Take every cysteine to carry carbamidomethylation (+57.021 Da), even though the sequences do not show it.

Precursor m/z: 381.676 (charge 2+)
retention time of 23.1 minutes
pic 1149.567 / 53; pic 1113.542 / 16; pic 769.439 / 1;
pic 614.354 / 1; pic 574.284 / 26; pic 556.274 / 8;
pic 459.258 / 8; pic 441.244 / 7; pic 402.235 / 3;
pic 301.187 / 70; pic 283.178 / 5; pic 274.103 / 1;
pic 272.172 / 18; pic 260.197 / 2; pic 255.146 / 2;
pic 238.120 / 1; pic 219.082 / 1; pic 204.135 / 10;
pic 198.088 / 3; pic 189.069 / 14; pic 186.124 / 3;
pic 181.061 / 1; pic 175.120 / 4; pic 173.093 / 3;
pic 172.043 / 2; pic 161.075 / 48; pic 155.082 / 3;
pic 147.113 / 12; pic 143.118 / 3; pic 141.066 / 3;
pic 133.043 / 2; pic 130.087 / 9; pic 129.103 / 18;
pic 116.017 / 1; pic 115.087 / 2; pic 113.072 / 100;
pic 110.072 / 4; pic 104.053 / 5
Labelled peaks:
104.053	immonium M
129.103	y1-18
130.087	y1-17
147.113	y1
155.082	int(PG)
161.075	a2
186.124	y2-18
189.069	b2
204.135	y2
274.103	int(DGT)
283.178	y3-18
301.187	y3
402.235	y4
441.244	y5-18
459.258	y5
556.274	y6-18
574.284	y6
Best match: GMDGTPGK (0.99)
Modified residues: none | Molecular formula: C30H51N9O12S | Monoisotopic mass: 761.3378 Da | Intensity explained: 53% | Bond coverage: 6 of 7 | Organism: Drosophila melanogaster | Residues the ladder does not order: G1-M2

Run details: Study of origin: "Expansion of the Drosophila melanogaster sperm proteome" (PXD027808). The sample is from Drosophila melanogaster. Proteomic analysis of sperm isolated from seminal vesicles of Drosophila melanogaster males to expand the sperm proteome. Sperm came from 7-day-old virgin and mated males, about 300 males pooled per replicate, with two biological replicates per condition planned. Sample details: strain: w1118; material: sperm from seminal vesicles; time: 7 days old; medium: cornmeal medium. Proteins were cut into peptides with trypsin. Measured on Q Exactive.